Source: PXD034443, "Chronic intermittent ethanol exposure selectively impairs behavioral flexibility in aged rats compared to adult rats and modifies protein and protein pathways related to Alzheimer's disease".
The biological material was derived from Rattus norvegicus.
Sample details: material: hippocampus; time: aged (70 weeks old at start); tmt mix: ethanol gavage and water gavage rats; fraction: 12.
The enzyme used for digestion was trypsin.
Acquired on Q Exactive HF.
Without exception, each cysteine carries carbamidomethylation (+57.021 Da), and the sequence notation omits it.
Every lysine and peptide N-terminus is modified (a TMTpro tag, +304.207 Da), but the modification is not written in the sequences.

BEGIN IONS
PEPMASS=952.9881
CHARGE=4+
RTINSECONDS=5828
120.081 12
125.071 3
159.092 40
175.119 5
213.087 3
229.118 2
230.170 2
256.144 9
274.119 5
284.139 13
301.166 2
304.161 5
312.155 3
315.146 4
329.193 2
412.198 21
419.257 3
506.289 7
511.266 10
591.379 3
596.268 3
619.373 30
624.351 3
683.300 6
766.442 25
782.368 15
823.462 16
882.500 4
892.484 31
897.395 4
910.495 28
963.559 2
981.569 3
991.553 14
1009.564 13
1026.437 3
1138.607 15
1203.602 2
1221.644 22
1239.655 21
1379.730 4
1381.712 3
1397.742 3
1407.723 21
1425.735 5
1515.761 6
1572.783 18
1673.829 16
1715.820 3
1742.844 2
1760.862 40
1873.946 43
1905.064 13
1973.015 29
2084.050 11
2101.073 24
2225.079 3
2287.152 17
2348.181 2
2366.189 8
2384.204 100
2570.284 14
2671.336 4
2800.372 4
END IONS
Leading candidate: NSLFGSVETWPWQVLSTGGKEDVSYEER
Confidence: 99%
Calculated monoisotopic mass: 3807.9241 Da; Precursor mass error: -0.2 ppm; Intensity explained: 93%; Backbone bonds with an ion: 25 of 27; Species: Rattus norvegicus; Precursor neutral mass: 3807.923 Da; Order taken from the database: G19-K20, Y25-E26
Annotation:
y1+	175.12
y2+	304.16
y4+	596.27
y5+	683.30
y6+	782.37
y7+	897.40
y8+	1026.44
y10+	1515.76
y11+	1572.78
y12+	1673.83
y13+	1760.86
y14+	1873.95
y15+	1973.02
y16+	2101.07
y17+	2287.15
y18+	2384.20
y19+	2570.28
y20+	2671.34
y21+	2800.37
b1+	419.26
b2+	506.29
b3+	619.37
b4+	766.44
b5+	823.46
b6+	910.50
b7+	1009.56
b8+	1138.61
b9+	1239.66
b10+	1425.74
y13-H2O+	1742.84
y16-NH3+	2084.05
y18-H2O+	2366.19
b6-H2O+	892.48
b7-H2O+	991.55
b9-H2O+	1221.64
b10-H2O+	1407.72
a3+	591.38
a6+	882.50
a7+	981.57
a10+	1397.74
int VE	229.12
int WP-CO	256.14
int WP	284.14
int WQ	315.15
int PWQ	412.20
int PWQV	511.27
int PWQVL	624.35
imm(F)	120.08
imm(W)	159.09